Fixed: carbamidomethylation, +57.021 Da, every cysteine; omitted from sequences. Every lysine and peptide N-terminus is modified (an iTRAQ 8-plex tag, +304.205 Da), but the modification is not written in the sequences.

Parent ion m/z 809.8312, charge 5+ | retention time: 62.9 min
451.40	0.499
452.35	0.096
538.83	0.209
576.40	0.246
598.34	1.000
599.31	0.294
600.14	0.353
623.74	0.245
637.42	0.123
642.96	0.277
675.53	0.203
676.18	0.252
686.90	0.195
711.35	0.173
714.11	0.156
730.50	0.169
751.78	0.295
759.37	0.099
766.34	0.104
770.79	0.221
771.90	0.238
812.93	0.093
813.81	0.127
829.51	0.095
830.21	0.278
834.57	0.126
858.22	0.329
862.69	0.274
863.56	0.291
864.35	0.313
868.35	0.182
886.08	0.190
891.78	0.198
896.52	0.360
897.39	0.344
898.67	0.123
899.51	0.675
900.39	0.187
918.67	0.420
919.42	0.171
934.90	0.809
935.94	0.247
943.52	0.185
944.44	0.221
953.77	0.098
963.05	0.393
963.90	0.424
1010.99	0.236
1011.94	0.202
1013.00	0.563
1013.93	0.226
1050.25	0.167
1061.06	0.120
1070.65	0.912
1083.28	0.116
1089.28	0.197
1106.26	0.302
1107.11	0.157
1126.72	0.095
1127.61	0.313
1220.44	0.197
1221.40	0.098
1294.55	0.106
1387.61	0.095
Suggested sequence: M(+15.99)VKEETAEALAAGVDIGEFSVGGM(+15.99)DVSLFK, probability 0.99
Mods: oxidation on M1 and oxidation on M24 | Error: -0.2 ppm | Intensity explained: 41% | Bonds covered: 15 of 29 | Stretches of unproven order: M1-E8, A9-L10, G17-E18, G22-S27
What each peak is:
- 451.40: y1+
- 598.34: y2+
- 599.31: y2+ 13C
- 637.42: y9++
- 686.90: y10++
- 711.35: y3+
- 730.50: y11++
- 771.90: b8++
- 864.35: b10++
- 899.51: b11++
- 934.90: b12++
- 953.77: y15++
- 963.90: b13++
- 1010.99: y16++
- 1070.65: b15++
- 1089.28: y18++
- 1127.61: b16++
- 1220.44: b18++

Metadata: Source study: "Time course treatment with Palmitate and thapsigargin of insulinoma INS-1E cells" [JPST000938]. The biological source of the sample is Rattus rattus. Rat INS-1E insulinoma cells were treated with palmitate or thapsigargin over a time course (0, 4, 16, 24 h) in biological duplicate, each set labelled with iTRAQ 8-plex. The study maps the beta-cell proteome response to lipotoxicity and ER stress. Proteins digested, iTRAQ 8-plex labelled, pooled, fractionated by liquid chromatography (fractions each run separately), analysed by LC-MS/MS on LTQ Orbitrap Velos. The sample: material: INS-1E insulinoma cells; strain: INS-1E. Enzyme used for proteolysis: trypsin. Spectra were acquired by CID fragmentation; the instrument was LTQ Orbitrap Velos. Fragment m/z values are accurate only to about 0.5.